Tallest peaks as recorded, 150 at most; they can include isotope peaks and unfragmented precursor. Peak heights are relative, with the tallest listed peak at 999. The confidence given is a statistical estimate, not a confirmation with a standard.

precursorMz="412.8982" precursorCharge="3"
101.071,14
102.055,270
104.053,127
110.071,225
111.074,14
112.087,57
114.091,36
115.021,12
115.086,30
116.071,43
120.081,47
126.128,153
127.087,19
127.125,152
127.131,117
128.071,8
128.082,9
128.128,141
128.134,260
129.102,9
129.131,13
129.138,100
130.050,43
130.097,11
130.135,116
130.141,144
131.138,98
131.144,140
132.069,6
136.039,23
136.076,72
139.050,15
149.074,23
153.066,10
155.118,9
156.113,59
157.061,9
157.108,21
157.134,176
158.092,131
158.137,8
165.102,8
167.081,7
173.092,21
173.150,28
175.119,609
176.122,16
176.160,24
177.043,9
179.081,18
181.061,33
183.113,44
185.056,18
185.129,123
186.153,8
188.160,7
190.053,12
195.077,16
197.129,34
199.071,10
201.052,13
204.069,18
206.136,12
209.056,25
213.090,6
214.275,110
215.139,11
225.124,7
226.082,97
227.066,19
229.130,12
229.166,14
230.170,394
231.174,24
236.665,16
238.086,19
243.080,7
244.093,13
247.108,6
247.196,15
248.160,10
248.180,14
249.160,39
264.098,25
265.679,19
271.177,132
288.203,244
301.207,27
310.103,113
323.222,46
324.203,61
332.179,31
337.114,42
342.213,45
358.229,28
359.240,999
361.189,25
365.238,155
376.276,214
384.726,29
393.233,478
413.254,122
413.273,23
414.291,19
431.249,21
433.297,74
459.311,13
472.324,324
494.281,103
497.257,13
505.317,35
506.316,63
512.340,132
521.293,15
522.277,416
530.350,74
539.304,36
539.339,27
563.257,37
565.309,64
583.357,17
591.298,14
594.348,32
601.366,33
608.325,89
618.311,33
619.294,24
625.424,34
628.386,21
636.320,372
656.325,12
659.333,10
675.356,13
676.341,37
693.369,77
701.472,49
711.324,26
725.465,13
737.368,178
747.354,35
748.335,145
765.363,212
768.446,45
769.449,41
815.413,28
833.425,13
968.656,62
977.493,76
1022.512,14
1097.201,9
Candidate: [TMT6plex]-YENELALR
Est. probability: 0.99
Elemental formula: C52[13C]4H90N13[15N]O17
Theoretical neutral mass: 1235.6713 Da
Precursor error: +1.2 ppm
Matched intensity: 68%
Measured neutral mass: 1235.673 Da
Stretches of unproven order: none
Peak labels: 175.119 y1 +R, 288.203 y2 +L, 359.240 y3 +A, 472.324 y4 +L, 236.665 y4++, 601.366 y5 +E, 393.233 b1 +[TMT6plex]-Y, 522.277 b2 +E, 636.320 b3 +N, 765.363 b4 +E, 157.108 y1-H2O, 158.092 y1-NH3, 271.177 y2-NH3, 342.213 y3-NH3, 583.357 y5-H2O, 618.311 b3-H2O, 619.294 b3-NH3, 747.354 b4-H2O, 748.335 b4-NH3, 365.238 a1, 494.281 a2, 608.325 a3, 737.368 a4, 157.134 internal LA-CO, 185.129 internal LA, 226.082 internal EN-H2O, 244.093 internal EN, 102.055 imm(E), 112.087 imm(R-NH3), 136.076 imm(Y), 230.170 whole tag, 126.128 tag reporter, 127.125 tag reporter, 127.131 tag reporter, 128.128 tag reporter, 128.134 tag reporter, 129.131 tag reporter, 129.138 tag reporter, 130.135 tag reporter, 130.141 tag reporter, 131.138 tag reporter, 131.144 tag reporter, 158.137 internal LA-CO iso1, 176.122 y1 iso1, 231.174 whole tag iso1

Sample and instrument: Sample origin: Homo sapiens. Experimental condition: material: esophageal biopsy; multiplexed: Barrett's esophagus, paired adjacent normal and non-Barrett's control biopsies. Proteolysis: trypsin. Spectrometer: Q Exactive HF-X. Where isotope peaks gave a fragment's charge, it was converted to its singly charged m/z.